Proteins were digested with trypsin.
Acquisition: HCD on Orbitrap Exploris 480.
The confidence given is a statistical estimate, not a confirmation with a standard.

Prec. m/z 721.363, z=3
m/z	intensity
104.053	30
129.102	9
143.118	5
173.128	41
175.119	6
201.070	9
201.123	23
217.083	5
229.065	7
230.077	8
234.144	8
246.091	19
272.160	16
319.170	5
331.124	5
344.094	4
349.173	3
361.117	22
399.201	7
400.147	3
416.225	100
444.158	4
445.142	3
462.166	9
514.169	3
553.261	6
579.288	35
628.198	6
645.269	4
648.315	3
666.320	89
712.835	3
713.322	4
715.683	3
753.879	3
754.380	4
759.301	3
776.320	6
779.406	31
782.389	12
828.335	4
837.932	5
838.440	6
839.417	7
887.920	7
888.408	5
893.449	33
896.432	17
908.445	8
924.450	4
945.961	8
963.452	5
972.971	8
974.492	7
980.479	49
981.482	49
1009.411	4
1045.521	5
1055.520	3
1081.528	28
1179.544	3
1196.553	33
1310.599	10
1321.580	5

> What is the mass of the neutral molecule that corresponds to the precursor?
2161.067 Da; that is (m/z − 1.00728) times 3.

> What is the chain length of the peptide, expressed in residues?
Its length is 21 residues.

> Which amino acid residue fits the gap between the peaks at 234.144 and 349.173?
For a gap of 115.029, the match is aspartate (D), with residue mass 115.027.

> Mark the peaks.
234.144: y2; 349.173: y3; 553.261: y5; 908.445: y9; 753.879: y14²⁺; 782.389: y15²⁺; 839.417: y16²⁺; 896.432: y17²⁺; 945.961: y18²⁺; 981.482: y19²⁺; 201.123: b2; 272.160: b3; 129.102: y1-H2O; 887.920: y17-NH3²⁺; 972.971: y19-NH3²⁺; 173.128: a2; 715.683: p-NH3³⁺; 399.201: internal AVNN; 754.380: y14²⁺ M+1

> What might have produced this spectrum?
TVAVNNGPNHLHGGIQGFDSK (almost certain)
Another precursor seems to contribute: MNDTSNLSYPGSR, 2+, precursor 721.32. Ions: 175.119: y1; 246.091: b2; 319.170: y3; 361.117: b3; 416.225: y4; 462.166: b4; 579.288: y5; 666.320: y6; 776.320: b7; 779.406: y7; 893.449: y8; 980.479: y9; 1081.528: y10; 1196.553: y11; 1310.599: y12